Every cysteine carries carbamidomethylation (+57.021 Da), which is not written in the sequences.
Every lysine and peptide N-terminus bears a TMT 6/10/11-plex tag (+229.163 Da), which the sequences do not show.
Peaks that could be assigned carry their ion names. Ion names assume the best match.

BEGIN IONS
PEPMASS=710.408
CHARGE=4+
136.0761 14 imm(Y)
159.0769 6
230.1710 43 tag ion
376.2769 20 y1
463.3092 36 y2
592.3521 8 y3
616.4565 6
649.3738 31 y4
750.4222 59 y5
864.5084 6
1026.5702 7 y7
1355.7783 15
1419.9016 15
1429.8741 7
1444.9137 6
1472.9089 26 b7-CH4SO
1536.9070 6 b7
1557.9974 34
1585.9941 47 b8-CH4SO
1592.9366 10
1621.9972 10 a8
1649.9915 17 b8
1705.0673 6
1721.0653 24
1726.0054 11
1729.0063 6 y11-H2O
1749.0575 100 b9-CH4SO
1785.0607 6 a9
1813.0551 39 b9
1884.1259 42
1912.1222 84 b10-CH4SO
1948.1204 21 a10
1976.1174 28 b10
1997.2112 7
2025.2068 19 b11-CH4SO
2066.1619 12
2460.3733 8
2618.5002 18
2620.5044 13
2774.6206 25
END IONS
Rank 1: M[Oxidation]KETQKSIYYITGESK - confident
Modifications: oxidation on M1 | Bond coverage: 9 of 15 | Protein match: Heat shock protein HSP 90-beta (HSP90AB1, P08238) | Position in protein: 476-491 | Measured neutral mass: 2837.603 Da | Stretches of unproven order: M1-S7

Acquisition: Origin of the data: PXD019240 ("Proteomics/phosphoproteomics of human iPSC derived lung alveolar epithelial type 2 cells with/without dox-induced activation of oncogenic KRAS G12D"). The biological source of the sample is Homo sapiens. Experimental condition: strain: iPSC line with NKX2-1 GFP and SFTPC tdTomato reporters; material: iPSC-derived alveolar epithelial type 2 cells; genotype: doxycycline-inducible KRAS G12D in AAVS1; extract: whole proteome; tmt mix: doxycycline vs vehicle. The peptides result from digestion with trypsin. The instrument used was Q Exactive HF-X. The peak lists were processed by MaxQuant, which moves fragments of known charge to their 1+ m/z.